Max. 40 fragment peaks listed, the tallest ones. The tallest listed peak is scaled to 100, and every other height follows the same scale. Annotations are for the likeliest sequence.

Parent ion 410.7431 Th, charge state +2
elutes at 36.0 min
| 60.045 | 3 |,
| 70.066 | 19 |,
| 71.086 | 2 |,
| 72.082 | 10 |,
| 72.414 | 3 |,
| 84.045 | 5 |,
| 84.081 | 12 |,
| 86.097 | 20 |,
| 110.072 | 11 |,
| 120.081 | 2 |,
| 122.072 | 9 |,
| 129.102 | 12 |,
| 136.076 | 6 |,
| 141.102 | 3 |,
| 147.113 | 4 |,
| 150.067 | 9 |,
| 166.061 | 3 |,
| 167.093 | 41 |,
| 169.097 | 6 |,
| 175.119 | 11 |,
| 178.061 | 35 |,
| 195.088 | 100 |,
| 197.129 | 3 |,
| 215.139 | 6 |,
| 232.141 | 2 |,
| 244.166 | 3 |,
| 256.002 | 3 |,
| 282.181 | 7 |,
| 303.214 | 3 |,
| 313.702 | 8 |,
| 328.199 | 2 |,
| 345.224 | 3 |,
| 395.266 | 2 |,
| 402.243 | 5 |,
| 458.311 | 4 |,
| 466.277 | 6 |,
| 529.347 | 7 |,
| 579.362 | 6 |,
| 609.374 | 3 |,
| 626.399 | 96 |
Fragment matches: 175.12 = y1 +R, 232.14 = y2 +G, 345.22 = y3 +I, 458.31 = y4 +L, 529.35 = y5 +A, 626.40 = y6 +P, 313.70 = y6++, 195.09 = b2 +GH, 328.20 = y3-NH3, 609.37 = y6-NH3, 167.09 = a2, 141.10 = internal-PA-CO, 169.10 = internal-PA, 282.18 = internal-PAL, 395.27 = internal-PALI, 70.07 = imm P, 86.10 = imm L/I, 110.07 = imm H
ID: GHPALIGR
Confidence: 99%
Mods: none
Formula: C36H61N13O9
Theoretical neutral mass: 819.4715 Da
Precursor error: +0.2 ppm
Matched intensity: 70%
Bonds covered: 6 of 7
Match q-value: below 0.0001
Order not fixed by the main ion series: G1-H2

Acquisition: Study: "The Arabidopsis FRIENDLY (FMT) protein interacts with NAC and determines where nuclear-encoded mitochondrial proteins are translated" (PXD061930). The sample originates from Arabidopsis thaliana. Experimental condition: material: seedlings; time: 8 days growth, 6 h biotin labelling; medium: liquid medium; extract: streptavidin-purified biotinylated proteins, on-bead trypsin digest. Cleavage enzyme: trypsin. Spectra were acquired on Q Exactive Plus.